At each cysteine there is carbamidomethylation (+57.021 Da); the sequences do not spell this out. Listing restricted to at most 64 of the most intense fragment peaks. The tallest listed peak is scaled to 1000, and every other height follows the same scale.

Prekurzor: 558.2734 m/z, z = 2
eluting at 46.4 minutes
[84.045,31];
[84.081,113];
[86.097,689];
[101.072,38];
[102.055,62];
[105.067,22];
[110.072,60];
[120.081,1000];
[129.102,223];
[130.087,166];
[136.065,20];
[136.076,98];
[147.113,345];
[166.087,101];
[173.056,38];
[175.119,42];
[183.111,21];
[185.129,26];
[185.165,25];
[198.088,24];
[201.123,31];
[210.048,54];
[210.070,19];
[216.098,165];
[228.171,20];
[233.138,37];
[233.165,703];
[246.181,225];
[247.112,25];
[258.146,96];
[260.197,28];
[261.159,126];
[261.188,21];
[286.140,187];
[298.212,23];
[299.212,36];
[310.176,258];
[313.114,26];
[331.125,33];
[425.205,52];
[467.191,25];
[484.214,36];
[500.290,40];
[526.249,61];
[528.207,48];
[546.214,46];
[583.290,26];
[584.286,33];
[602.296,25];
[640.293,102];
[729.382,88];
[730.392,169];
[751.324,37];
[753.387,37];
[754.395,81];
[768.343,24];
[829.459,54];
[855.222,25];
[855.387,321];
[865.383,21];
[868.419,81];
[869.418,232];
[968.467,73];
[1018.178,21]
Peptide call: FLSQNTDYK
Match confidence: confident
Molecular formula: C50H74N12O17; Calculated mass: 1114.5295 Da; Backbone bonds with an ion: 7 of 8; Species: Caenorhabditis elegans; Neutral mass: 1114.532 Da
Peak assignments: {"y1": 147.11, "y2": 310.18, "y3": 425.21, "y4": 526.25, "y5": 640.29, "y7": 855.39, "y8": 968.47, "b2": 261.16, "y1-H2O": 129.10, "y1-NH3": 130.09, "y6-NH3": 751.32, "a2": 233.17, "int. LS-H2O": 183.11, "int. SQ-H2O": 198.09, "int. LS": 201.12, "int. SQ": 216.10, "int. NTD-H2O": 313.11, "int. NTD": 331.13, "imm Q-NH3": 84.05, "imm K-NH3": 84.08, "imm L/I": 86.10, "imm Q": 101.07, "imm F": 120.08, "imm Y": 136.08}

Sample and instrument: Species listed for the study: Caenorhabditis elegans and Homo sapiens. The digesting enzyme was trypsin. These are HCD spectra acquired on Q Exactive HF.